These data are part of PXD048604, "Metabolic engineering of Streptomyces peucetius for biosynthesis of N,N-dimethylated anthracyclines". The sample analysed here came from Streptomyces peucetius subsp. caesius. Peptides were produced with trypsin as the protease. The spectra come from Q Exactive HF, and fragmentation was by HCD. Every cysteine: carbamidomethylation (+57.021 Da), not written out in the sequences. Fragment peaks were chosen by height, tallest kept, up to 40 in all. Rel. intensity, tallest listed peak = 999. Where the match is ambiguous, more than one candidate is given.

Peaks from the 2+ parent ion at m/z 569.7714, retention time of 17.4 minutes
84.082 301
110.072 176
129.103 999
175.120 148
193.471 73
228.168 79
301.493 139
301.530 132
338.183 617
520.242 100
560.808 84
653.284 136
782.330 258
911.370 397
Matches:
#1 VKEEAEDYR [99%]
Formula: C48H75N13O19 | Precursor error: -1.7 ppm | Explained intensity: 56% | Protein match: Aspartyl/glutamyl-tRNA(Asn/Gln) amidotransferase subunit B (gatB, A0ABY6ICH0) | Protein's organism: Streptomyces peucetius | Neutral mass: 1137.528 Da | Residues whose order the peaks leave open: A5-D7
Peak labels:
84.082	Imm-K-17
175.120	y1
228.168	b2
338.183	y2
520.242	y8^2
653.284	y5
782.330	y6
911.370	y7